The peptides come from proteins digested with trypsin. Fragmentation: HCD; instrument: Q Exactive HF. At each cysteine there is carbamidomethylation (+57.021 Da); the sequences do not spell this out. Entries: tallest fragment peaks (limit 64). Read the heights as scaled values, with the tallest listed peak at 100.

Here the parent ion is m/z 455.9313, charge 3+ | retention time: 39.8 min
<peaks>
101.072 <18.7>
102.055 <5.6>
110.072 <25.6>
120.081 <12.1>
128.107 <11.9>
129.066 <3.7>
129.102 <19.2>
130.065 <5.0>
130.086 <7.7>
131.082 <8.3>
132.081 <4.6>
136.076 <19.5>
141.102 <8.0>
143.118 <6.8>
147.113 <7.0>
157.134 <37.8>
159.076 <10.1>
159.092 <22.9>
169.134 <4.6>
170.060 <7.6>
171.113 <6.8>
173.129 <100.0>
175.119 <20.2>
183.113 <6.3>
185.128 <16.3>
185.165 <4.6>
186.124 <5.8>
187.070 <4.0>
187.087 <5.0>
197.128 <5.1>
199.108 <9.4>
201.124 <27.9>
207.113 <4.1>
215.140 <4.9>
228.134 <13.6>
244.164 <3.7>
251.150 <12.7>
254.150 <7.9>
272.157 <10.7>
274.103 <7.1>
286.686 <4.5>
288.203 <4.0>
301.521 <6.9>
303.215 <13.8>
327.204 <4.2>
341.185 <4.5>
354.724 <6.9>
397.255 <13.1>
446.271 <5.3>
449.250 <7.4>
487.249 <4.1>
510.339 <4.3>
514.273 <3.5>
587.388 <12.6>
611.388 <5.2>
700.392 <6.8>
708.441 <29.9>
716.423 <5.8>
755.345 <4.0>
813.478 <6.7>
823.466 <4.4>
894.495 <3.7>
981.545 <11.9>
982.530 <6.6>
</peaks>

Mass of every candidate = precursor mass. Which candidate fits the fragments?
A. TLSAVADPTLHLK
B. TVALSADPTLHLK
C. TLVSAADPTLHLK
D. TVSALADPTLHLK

Candidate B: TVALSADPTLHLK. Matched b and y ions stand at 9 for A, 11 for B, 9 for C and 9 for D.

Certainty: firm, 99%
Ions assigned:
mz,ion
110.072,H immonium
129.102,y(1)-H2O
130.086,y(1)-NH3
147.113,y(1)
173.129,a(2)
183.113,b(2)-H2O
201.124,b(2)
244.164,a(3)
254.150,b(3)-H2O
272.157,b(3)
274.103,SAD internal
354.724,y(6)^2
397.255,y(3)
449.250,PTLH internal
510.339,y(4)
611.388,y(5)
708.441,y(6)
823.466,y(7)
894.495,y(8)
981.545,y(9)